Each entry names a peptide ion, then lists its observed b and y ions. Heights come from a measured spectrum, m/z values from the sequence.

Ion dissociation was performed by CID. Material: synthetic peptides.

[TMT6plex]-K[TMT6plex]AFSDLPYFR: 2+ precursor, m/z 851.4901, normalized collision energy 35
504.2999 5 b5^2
560.8420 2 b6^2
582.3035 7 y4
587.4281 6 b1
609.3683 2 b7^2
658.4652 2 b2
690.9000 4 b8^2
695.3875 100 y5
764.4342 3 b9^2
805.5336 3 b3
810.4145 1 y6
892.5657 1 b4
897.4465 1 y7
1007.5926 96 b5
1044.5149 3 y8
1115.5520 5 y9
1120.6766 8 b6
1527.8612 4 b9

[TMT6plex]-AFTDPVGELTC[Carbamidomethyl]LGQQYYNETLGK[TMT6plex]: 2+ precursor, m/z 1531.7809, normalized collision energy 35
433.2972 2 y2
448.2757 2 b2
546.3813 5 y3
549.3234 4 b3
647.4290 11 y4
664.3503 100 b4
761.4031 3 b5
776.4716 5 y5
860.4716 12 b6
890.5145 11 y6
917.4930 4 b7
1046.5356 14 b8
1053.5778 17 y7
1159.6196 11 b9
1200.1094 3 y19^2
1216.6411 21 y8
1260.6674 8 b10
1344.6997 9 y9
1381.6809 1 y22^2
1420.6980 7 b11
1472.7583 6 y10
1533.7821 3 b12
1590.8035 4 b13
1642.8638 9 y12
1718.8621 6 b14
1802.8944 9 y13
1846.9207 5 b15
1903.9421 11 y14

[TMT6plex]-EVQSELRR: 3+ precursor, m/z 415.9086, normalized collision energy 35
166.1137 1 y2^2
175.1190 42 y1
222.6557 100 y3^2
287.1770 3 y4^2
330.6930 6 y5^2
331.2201 11 y2
359.2128 30 b1
394.7223 68 y6^2
444.3041 45 y3
458.2812 35 b2
536.3034 68 b7^2
573.3467 3 y4
586.3398 25 b3
660.3787 6 y5
673.3718 8 b4
802.4144 31 b5
915.4985 3 b6

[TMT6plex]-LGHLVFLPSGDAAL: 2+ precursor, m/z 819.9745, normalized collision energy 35
343.2543 1 b1
400.2757 2 b2
505.3234 3 b7^2
537.3347 4 b3
553.8498 5 b8^2
597.3658 2 b9^2
625.8766 2 b10^2
630.3093 51 y7
650.4187 8 b4
683.3900 19 b11^2
718.9086 35 b12^2
743.3934 13 y8
749.4871 24 b5
754.4271 79 b13^2
890.4618 5 y9
896.5555 29 b6
989.5302 2 y10
1009.6396 100 b7
1106.6924 2 b8
1193.7244 2 b9

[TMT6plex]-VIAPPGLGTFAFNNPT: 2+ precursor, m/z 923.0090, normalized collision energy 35
329.2386 12 b1
331.1612 5 y3
442.3227 37 b2
445.2041 5 y4
513.3598 100 b3
592.2725 12 y5
610.4125 2 b4
663.3097 16 y6
764.4868 4 b6
810.3781 8 y7
877.5709 28 b7
911.4258 2 y8
934.5923 5 b8
968.4472 13 y9
1035.6400 13 b9
1081.5312 2 y10
1182.7084 32 b10
1235.6055 3 y12
1253.7455 23 b11
1332.6583 66 y13
1400.8140 16 b12
1403.6954 19 y14
1514.8568 13 b13
1516.7794 4 y15
1628.8998 33 b14

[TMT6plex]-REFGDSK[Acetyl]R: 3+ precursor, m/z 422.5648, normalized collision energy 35
173.1159 2 y2^2
175.1190 25 y1
193.6393 11 b1^2
216.6319 2 y3^2
258.1606 20 b2^2
274.1454 9 y4^2
302.6561 3 y5^2
331.6948 10 b3^2
345.2245 26 y2
360.2055 10 b4^2
376.1903 33 y6^2
386.2713 6 b1
417.7190 100 b5^2
432.2565 85 y3
440.7116 5 y7^2
461.2350 21 b6^2
515.3139 6 b2
546.2878 54 b7^2
547.2834 36 y4
604.3049 32 y5
751.3734 11 y6
834.4307 1 b5
880.4159 3 y7
921.4628 2 b6

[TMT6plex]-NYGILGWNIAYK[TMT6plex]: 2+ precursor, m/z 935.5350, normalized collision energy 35
344.2131 19 b1
376.2757 30 y1
507.2765 22 b2
539.3391 47 y2
540.8056 7 y7^2
564.2979 60 b3
610.3762 51 y3
677.3820 81 b4
723.4603 22 y4
763.9321 2 y11^2
790.4661 67 b5
837.5032 47 y5
847.4875 40 b6
1023.5825 26 y6
1033.5668 23 b7
1080.6040 100 y7
1147.6097 35 b8
1193.6880 69 y8
1260.6938 28 b9
1306.7721 9 y9
1331.7310 28 b10
1363.7936 26 y10
1494.7943 16 b11
1526.8568 15 y11

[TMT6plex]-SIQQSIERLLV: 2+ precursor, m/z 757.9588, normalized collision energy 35
231.1703 1 y2
315.2027 3 y5^2
317.2022 9 b1
344.2544 3 y3
415.2607 1 y7^2
430.2863 9 b2
500.3555 17 y4
558.3448 14 b3
586.3353 53 b8^2
599.8613 3 y10^2
629.3981 22 y5
642.8773 52 b9^2
686.4034 25 b4
699.4193 100 b10^2
742.4822 10 y6
773.4355 9 b5
829.5142 11 y7
886.5195 16 b6
957.5728 6 y8
1015.5621 24 b7
1085.6313 15 y9
1171.6632 10 b8
1198.7155 8 y10
1284.7473 2 b9